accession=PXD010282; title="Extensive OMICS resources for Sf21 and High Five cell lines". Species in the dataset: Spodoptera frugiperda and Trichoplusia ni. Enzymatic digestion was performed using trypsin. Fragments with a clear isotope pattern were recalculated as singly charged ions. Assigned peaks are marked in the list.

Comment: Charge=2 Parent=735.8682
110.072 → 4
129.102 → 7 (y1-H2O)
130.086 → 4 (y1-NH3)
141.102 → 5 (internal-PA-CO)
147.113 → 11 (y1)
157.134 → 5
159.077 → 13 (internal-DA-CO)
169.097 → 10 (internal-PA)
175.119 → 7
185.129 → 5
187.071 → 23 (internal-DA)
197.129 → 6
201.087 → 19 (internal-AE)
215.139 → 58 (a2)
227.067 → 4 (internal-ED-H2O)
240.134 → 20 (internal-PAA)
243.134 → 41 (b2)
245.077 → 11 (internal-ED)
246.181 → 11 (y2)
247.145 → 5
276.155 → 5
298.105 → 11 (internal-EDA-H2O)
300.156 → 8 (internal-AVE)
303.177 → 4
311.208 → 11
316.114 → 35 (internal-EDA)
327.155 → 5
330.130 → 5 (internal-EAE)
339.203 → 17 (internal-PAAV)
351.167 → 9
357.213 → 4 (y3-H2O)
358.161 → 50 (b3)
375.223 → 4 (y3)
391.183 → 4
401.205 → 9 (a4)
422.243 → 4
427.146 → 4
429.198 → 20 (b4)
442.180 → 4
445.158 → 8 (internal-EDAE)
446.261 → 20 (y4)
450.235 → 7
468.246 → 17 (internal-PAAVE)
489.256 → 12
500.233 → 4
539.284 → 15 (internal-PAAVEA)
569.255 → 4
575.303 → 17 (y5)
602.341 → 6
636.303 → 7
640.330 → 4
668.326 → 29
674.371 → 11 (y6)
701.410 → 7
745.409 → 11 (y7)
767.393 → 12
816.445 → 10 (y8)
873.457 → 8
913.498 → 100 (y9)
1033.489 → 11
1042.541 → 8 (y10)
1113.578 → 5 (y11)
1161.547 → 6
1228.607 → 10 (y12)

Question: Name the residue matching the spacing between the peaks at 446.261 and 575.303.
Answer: The residue matching the gap of 129.042 is glutamate (E), residue mass 129.043.

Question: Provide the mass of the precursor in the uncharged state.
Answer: 1469.722 Da, where the mass equals 2 times (m/z − 1.00728).

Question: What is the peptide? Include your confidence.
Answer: LEDAEPAAVEAEVK - very high, 99%